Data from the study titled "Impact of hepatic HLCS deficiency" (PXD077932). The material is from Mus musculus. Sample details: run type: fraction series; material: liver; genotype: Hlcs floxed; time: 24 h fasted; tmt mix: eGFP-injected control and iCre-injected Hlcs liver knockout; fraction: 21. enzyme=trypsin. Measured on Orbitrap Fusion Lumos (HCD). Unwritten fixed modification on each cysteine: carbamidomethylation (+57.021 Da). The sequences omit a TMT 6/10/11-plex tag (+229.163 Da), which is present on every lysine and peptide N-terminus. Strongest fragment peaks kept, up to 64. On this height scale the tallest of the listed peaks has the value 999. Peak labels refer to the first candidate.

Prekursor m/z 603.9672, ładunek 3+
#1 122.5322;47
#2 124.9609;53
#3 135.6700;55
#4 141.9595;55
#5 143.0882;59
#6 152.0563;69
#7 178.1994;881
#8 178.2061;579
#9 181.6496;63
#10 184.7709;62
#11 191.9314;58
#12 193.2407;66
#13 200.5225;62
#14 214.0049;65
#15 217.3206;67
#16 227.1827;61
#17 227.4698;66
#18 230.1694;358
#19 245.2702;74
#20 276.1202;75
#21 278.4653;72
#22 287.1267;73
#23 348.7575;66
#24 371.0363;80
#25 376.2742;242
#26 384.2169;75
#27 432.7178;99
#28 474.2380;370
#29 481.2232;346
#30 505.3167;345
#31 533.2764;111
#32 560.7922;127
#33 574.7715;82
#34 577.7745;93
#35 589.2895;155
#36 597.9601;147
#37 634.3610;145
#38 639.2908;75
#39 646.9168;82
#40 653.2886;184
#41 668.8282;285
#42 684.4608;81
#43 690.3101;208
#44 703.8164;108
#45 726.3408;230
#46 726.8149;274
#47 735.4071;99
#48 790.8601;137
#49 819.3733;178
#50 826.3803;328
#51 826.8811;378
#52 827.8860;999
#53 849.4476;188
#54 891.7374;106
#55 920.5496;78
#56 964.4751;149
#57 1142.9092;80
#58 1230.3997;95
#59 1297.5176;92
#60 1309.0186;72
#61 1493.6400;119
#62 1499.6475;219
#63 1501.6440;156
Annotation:
whole tag	230.17
y1	376.27
b2	474.24
b6(2+)	481.22
y2	505.32
a3	533.28
y7(2+)	560.79
precursor-18(3+)	597.96
y3	634.36
b9(2+)	653.29
y9(2+)	668.83
b4	690.31
y10(2+)	726.34
y4	735.41
y5	849.45
y6	964.48
Possible sequences:
1) EDSERDNTEEK	0.99
Modified residues: only the fixed ones | Chemical formula: C67[13C]8H122N18[15N]2O31 | Precursor error: +0.2 ppm | Share of listed intensity explained: 34% | Cleavages seen: 9 of 10 | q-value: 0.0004 | From protein: WW domain-binding protein 11 (Wbp11, Q923D5) | Order not shown by the fragments: S3-E4